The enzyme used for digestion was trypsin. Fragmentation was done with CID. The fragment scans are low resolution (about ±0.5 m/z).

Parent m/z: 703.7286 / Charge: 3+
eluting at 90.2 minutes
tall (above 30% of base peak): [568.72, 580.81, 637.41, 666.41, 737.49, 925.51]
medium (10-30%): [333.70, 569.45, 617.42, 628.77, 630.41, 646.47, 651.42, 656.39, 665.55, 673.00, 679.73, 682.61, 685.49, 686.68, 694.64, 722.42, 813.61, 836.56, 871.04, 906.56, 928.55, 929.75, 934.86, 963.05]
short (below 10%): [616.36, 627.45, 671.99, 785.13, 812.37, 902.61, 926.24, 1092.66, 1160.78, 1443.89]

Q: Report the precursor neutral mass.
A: Neutral mass: 2108.164 Da; formula: (m/z − 1.00728) × 3.

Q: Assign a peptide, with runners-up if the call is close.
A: IALANNPSHLEIVAPVVEGR(+10.01)
Assignment confidence: 99%

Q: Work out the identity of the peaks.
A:
ion	m/z
y5	569.45
y6	666.41
y6^2+	333.70
y7	737.49
y8	836.56
y16^2+	871.04
y17^2+	906.56
b11	1160.78
b11^2+	580.81
b12^2+	637.41
b14	1443.89
b14^2+	722.42
b18^2+	934.86
b18-H2O^2+	925.51
y18^2+ or b19^2+	963.05

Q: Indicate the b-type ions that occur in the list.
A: b11, b12, b14 and b18.

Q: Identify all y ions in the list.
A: y5, y6, y7, y8, y16 and y17.

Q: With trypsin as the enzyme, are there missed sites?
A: No.

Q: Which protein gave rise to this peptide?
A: 2-oxoglutarate dehydrogenase E1 component (odhA, A6QGW6), residues 308 to 327.